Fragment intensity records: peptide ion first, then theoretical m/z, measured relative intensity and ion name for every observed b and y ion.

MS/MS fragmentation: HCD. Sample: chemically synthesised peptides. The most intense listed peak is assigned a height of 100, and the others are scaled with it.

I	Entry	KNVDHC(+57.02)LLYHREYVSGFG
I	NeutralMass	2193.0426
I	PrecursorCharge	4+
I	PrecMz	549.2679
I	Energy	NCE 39
idx  ProductMz  rel_int  label
1  223.108  100  y2
2  243.145  15  b2
3  280.129  7  y3
4  297.653  21  b5++
5  342.214  18  b3
6  377.669  95  b6++
7  434.211  54  b7++
8  457.241  54  b4
9  479.579  5  b11+++
10  490.753  34  b8++
11  522.593  67  b12+++
12  572.284  11  b9++
13  576.947  39  b13+++
14  594.299  61  b5
15  640.814  8  b10++
16  718.864  7  b11++
17  754.330  34  b6
18  783.386  43  b12++
19  800.882  28  y13++
20  864.917  61  b13++
21  867.414  18  b7
22  914.437  16  y8
23  980.498  20  b8
24  986.478  15  b16++
25  1143.562  11  b9

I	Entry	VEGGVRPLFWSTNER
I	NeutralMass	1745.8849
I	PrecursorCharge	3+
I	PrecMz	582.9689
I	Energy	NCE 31
idx  ProductMz  rel_int  label
1  175.119  13  y1
2  229.118  18  b2
3  286.140  4  b3
4  304.162  11  y2
5  519.252  4  y4
6  606.284  12  y5
7  653.339  3  y10++
8  731.383  5  y12++
9  759.894  100  y13++
10  792.363  6  y6
11  808.468  4  b8
12  824.416  40  y14++
13  939.432  2  y7
14  955.536  7  b9
15  1052.516  1  y8
16  1149.569  5  y9

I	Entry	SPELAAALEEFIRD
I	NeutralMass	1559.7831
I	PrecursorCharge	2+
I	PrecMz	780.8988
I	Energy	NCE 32
idx  ProductMz  rel_int  label
1  134.045  3  y1
2  185.092  39  b2
3  290.146  11  y2
4  314.135  100  b3
5  403.230  5  y3
6  427.219  29  b4
7  498.256  24  b5
8  550.298  13  y4
9  569.293  13  b6
10  640.330  8  b7
11  679.341  17  y5
12  737.383  2  y13++
13  753.414  4  b8
14  808.384  27  y6
15  921.468  33  y7
16  992.505  50  y8
17  1063.542  70  y9
18  1134.579  69  y10
19  1247.663  22  y11
20  1376.706  9  y12

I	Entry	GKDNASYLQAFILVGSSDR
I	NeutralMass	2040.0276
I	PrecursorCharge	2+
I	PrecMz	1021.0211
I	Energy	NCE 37
idx  ProductMz  rel_int  label
1  175.119  100  y1
2  186.124  27  b2
3  290.146  7  y2
4  301.151  25  b3
5  377.178  9  y3
6  415.194  7  b4
7  464.210  15  y4
8  486.231  10  b5
9  521.231  75  y5
10  573.263  5  b6
11  620.300  38  y6
12  733.384  64  y7
13  736.326  6  b7
14  846.468  40  y8
15  993.536  56  y9
16  1064.573  70  y10
17  1192.632  78  y11
18  1305.716  67  y12
19  1468.779  42  y13
20  1555.812  55  y14
21  1626.849  15  y15
22  1740.891  11  y16
23  1855.918  5  y17

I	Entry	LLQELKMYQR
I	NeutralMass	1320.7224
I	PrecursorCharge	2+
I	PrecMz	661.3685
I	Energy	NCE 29
idx  ProductMz  rel_int  label
1  175.119  27  y1
2  227.175  34  b2
3  303.178  13  y2
4  355.234  24  b3
5  466.241  31  y3
6  484.277  41  b4
7  548.284  100  y8++
8  597.281  77  y4
9  597.361  9  b5
10  604.826  94  y9++
11  725.376  84  y5
12  838.460  63  y6
13  856.496  5  b7
14  967.503  88  y7
15  1095.562  89  y8

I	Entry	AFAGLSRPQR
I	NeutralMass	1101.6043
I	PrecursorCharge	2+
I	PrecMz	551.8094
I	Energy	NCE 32
idx  ProductMz  rel_int  label
1  175.119  86  y1
2  219.113  100  b2
3  290.150  14  b3
4  347.171  14  b4
5  400.230  57  y3
6  442.757  29  y8++
7  516.291  29  y9++
8  703.389  29  b7
9  928.500  29  b9

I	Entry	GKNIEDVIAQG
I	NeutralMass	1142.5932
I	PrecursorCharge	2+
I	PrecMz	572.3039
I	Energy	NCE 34
idx  ProductMz  rel_int  label
1  186.124  21  b2
2  204.098  69  y2
3  275.135  36  y3
4  300.167  11  b3
5  378.698  6  b7++
6  388.219  4  y4
7  413.251  22  b4
8  435.240  4  b8++
9  470.759  1  b9++
10  542.293  21  b5
11  657.320  32  b6
12  756.389  100  b7
13  869.473  50  b8
14  940.510  22  b9

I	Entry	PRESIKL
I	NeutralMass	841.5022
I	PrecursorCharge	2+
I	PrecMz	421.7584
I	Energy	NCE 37
idx  ProductMz  rel_int  label
1  132.102  19  y1
2  235.622  8  b4++
3  254.161  22  b2
4  260.197  15  y2
5  356.211  1  b6++
6  383.204  11  b3
7  470.236  100  b4
8  583.320  44  b5
9  711.415  20  b6

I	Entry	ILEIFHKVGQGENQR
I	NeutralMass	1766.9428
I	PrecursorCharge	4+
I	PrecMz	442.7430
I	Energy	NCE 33
idx  ProductMz  rel_int  label
1  175.119  21  y1
2  209.114  1  y3++
3  227.175  18  b2
4  303.178  17  y2
5  356.218  16  b3
6  384.867  18  y10+++
7  394.686  1  y7++
8  417.220  65  y3
9  433.890  21  y11+++
10  444.220  2  y8++
11  471.585  14  y12+++
12  508.268  47  y9++
13  514.599  7  y13+++
14  546.263  15  y4
15  552.294  14  y14+++
16  576.797  100  y10++
17  603.284  53  y5
18  650.331  58  y11++
19  706.873  32  y12++
20  731.343  9  y6
21  771.395  20  y13++
22  788.365  59  y7
23  887.433  56  y8
24  1015.528  33  y9
25  1152.587  3  y10

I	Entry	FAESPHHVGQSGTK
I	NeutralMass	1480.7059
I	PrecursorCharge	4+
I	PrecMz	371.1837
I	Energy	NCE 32
idx  ProductMz  rel_int  label
1  147.113  88  y1
2  196.611  4  y4++
3  219.113  66  b2
4  248.160  62  y2
5  305.182  77  y3
6  348.155  10  b3
7  349.849  14  y10+++
8  364.174  8  b10+++
9  392.214  100  y4
10  403.683  28  b7++
11  407.214  37  y8++
12  475.744  83  y9++
13  520.273  11  y5
14  524.270  24  y10++
15  532.240  7  b5
16  567.786  19  y11++
17  577.294  65  y6
18  632.307  21  y12++
19  669.299  37  b6
20  676.362  53  y7
21  813.421  57  y8
22  950.480  14  y9
23  962.448  6  b9

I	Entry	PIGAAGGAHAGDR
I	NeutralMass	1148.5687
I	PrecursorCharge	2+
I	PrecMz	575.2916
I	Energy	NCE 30
idx  ProductMz  rel_int  label
1  175.119  15  y1
2  211.144  25  b2
3  268.166  20  b3
4  339.203  22  b4
5  406.194  6  y9++
6  410.240  10  b5
7  418.204  5  y4
8  441.712  5  y10++
9  467.261  3  b6
10  470.223  46  y11++
11  526.765  21  y12++
12  555.263  11  y5
13  595.320  4  b8
14  683.322  5  y7
15  732.379  4  b9
16  740.343  39  y8
17  811.381  38  y9
18  882.418  10  y10
19  939.439  100  y11
20  975.464  4  b12
21  1052.523  10  y12

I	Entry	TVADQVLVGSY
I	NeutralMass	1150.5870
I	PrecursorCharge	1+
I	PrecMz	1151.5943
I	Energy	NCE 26
idx  ProductMz  rel_int  label
1  201.123  3  b2
2  272.160  2  b3
3  326.135  5  y3
4  387.187  8  b4
5  515.246  30  b5
6  538.287  16  y5
7  614.314  92  b6
8  637.356  11  y6
9  727.398  100  b7
10  765.414  5  y7
11  826.467  83  b8
12  883.488  17  b9
13  951.478  2  y9
14  970.520  16  b10